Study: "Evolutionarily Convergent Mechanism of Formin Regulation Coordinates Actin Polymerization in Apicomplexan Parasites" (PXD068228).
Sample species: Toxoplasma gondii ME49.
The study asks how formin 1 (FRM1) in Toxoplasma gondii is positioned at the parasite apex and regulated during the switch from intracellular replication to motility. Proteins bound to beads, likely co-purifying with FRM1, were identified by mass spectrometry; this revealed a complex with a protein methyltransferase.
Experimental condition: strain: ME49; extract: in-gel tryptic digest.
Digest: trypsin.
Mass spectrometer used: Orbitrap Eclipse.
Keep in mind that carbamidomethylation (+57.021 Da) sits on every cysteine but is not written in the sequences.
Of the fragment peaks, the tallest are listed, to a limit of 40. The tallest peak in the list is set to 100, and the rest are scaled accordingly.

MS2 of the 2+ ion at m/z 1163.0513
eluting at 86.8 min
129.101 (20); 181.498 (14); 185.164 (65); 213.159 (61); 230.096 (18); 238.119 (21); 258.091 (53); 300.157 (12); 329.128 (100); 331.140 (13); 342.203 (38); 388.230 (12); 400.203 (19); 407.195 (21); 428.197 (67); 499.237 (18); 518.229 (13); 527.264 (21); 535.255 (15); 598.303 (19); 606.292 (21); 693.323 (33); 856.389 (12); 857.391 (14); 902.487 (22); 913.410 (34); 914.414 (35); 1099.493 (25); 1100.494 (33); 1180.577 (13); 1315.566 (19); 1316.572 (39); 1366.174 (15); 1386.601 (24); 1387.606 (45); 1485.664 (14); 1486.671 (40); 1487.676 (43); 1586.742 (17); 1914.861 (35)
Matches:
1. LVEAPCAVVASEWGYSAQMEK | very strong, 99%
Modifications: only the fixed ones
Elemental formula: C102H157N25O33S2
Theoretical neutral mass: 2324.0817 Da
Error: +2.7 ppm
Cleavages seen: 12 of 20
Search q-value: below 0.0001
Taxon: Toxoplasma gondii
Order taken from the database: L1-V2, A4-V8, S11-E12, M19-K21
Annotated peaks: 129.101 [y1-18], 185.164 [a2], 213.159 [b2], 300.157 [internal-VEA], 329.128 [internal-APC], 342.203 [b3], 407.195 [y3], 428.197 [internal-PCAV], 518.229 [y4-17], 527.264 [internal-PCAVV], 535.255 [y4], 598.303 [internal-PCAVVA], 606.292 [y5], 693.323 [y6], 856.389 [y7], 913.410 [y8], 914.414 [y8 M+1], 1099.493 [y9], 1100.494 [y9 M+1], 1315.566 [y11], 1386.601 [y12], 1485.664 [y13]